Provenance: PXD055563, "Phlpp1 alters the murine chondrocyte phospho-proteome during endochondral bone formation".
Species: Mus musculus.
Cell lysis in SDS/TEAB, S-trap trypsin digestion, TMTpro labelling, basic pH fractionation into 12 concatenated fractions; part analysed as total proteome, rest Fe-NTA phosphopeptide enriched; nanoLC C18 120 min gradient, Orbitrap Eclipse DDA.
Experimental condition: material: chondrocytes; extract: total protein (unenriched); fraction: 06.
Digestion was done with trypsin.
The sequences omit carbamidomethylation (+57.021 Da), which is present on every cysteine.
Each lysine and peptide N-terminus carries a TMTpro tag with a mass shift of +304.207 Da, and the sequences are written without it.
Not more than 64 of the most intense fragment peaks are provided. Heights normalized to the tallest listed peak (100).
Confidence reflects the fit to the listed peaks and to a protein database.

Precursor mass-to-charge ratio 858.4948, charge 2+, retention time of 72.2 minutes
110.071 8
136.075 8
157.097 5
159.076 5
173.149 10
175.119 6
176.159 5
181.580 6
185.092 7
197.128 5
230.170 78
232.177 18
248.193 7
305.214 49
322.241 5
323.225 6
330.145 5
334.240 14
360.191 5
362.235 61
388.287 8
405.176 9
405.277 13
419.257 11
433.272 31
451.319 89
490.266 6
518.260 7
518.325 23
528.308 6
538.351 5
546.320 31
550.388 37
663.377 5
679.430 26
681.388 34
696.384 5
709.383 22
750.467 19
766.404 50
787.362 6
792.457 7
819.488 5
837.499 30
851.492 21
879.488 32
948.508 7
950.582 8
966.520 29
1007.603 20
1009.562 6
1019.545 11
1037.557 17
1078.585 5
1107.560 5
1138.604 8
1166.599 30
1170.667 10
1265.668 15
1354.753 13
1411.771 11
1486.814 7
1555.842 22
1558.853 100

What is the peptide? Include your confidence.
GPSYGLSAEVK
Confidence in the match: almost certain

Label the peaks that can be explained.
136.075 is Imm-Y, 157.097 is int. PS-CO, 159.076 is int. SA, 185.092 is int. PS, 305.214 is cleaved tag, 334.240 is a1, 362.235 is b1, 405.176 is int. PSYG, 419.257 is y5++, 451.319 is y1, 518.260 is int. PSYGL, 518.325 is a3, 528.308 is b3-H2O, 546.320 is b3, 550.388 is y2, 679.430 is y3, 681.388 is a4, 709.383 is b4, 750.467 is y4, 766.404 is b5, 819.488 is y5-H2O, 837.499 is y5, 851.492 is a6, 879.488 is b6, 948.508 is b7-H2O, 950.582 is y6, 966.520 is b7, 1007.603 is y7, 1009.562 is a8, 1019.545 is b8-H2O, 1037.557 is b8, 1138.604 is a9, 1166.599 is b9, 1170.667 is y8, 1265.668 is b10, 1354.753 is y10

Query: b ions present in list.
b1, b3, b4, b5, b6, b7, b8, b9 and b10.